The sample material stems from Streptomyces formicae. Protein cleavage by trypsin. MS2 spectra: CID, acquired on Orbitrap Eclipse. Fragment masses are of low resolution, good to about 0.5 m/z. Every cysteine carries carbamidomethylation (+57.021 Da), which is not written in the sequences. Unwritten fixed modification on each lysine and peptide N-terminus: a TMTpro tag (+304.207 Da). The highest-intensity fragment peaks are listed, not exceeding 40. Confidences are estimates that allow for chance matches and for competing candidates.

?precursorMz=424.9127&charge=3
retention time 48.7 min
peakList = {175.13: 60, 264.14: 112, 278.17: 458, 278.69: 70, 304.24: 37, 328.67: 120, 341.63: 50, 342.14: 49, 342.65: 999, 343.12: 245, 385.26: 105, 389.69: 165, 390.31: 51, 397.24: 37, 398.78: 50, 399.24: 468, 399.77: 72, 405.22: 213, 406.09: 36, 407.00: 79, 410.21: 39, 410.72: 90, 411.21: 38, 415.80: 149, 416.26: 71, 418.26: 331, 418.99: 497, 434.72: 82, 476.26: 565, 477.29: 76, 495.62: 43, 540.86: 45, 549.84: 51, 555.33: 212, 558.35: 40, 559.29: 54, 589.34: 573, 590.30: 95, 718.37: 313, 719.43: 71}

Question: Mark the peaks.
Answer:
m/z 175.13: y1
m/z 304.24: y2
m/z 405.22: y3
m/z 476.26: y4
m/z 589.34: y5
m/z 718.37: y6
m/z 418.26: b1
m/z 555.33: b2
m/z 278.17: b2^2+
m/z 342.65: b3^2+
m/z 399.24: b4^2+
m/z 434.72: b5^2+
m/z 549.84: b7^2+
m/z 540.86: b7-H2O^2+
m/z 418.99: p-H2O^3+
m/z 406.09: y3 isotope
m/z 477.29: y4 isotope
m/z 590.30: y5 isotope
m/z 719.43: y6 isotope

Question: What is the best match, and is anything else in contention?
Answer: LHELATER, very strong, 99%

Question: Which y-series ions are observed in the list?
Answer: y1, y2, y3, y4, y5 and y6.

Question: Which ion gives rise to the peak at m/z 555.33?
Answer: Identity of m/z 555.33: b2 - the first 2 residues (LH), charge 1+.